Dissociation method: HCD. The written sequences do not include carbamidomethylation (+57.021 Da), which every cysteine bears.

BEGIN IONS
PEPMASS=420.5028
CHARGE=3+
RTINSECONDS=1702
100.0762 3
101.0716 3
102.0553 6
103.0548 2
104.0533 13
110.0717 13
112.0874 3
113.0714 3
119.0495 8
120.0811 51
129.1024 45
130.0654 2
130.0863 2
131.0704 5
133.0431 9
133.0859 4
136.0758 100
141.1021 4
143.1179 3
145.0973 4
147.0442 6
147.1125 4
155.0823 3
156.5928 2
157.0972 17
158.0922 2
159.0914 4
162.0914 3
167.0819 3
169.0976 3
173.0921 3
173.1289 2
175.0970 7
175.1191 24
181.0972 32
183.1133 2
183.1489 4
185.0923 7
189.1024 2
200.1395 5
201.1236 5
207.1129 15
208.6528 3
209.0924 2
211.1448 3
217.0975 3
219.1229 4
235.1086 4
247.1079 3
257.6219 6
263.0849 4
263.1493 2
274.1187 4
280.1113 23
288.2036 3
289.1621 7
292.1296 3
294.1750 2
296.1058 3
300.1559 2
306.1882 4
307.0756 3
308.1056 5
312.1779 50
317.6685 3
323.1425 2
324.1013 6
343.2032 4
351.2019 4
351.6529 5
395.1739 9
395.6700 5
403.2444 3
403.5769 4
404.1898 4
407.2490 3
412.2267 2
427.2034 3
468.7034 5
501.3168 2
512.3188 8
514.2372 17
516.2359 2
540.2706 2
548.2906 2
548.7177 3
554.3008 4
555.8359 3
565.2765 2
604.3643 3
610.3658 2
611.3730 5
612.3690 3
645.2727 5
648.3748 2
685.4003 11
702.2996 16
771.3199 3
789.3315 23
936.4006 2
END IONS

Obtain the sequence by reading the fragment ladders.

Since the precursor at m/z 420.5028 has charge 3+, its neutral mass is 1258.487 Da.

The y ladder begins at 19.018 (water plus a proton) and is read from the C-terminus:
y1 175.1191: +156.1013 = R
y2 312.1779: +137.0588 = H
y3 427.2034: +115.0255 = D
y4 514.2372: +87.0338 = S
y5 645.2727: +131.0355 = M
y6 702.2996: +57.0269 = G
y7 789.3315: +87.0319 = S
y8 936.4006: +147.0691 = F
MH+ minus the last y ion: 323.09 = a gap that may be C(+57.02) + Y (this step gives no order)

From these steps alone: [323.09]FSGMSDHR.

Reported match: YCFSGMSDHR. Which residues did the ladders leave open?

YC(+57.02) accounts for the 323.09 gap (calc. 323.094).
Total: 1258.486 Da calculated, 1258.487 Da from the precursor.

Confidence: 99%
Matched peaks:
mz,ion
175.1191,y1
312.1779,y2
156.5928,y2^2
427.2034,y3
514.2372,y4
257.6219,y4^2
645.2727,y5
323.1425,y5^2
702.2996,y6
351.6529,y6^2
789.3315,y7
936.4006,y8
468.7034,y8^2
548.7177,y9^2
324.1013,b2
158.0922,y1-NH3
771.3199,y7-H2O
296.1058,a2
207.1129,internal FS-CO
217.0975,internal FS-H2O
235.1086,internal FS
274.1187,internal FSG-H2O
280.1113,internal CF-CO
292.1296,internal FSG
308.1056,internal CF
104.0533,immonium M
110.0717,immonium H
112.0874,immonium R-NH3
120.0811,immonium F
133.0431,immonium C(cam)
136.0758,immonium Y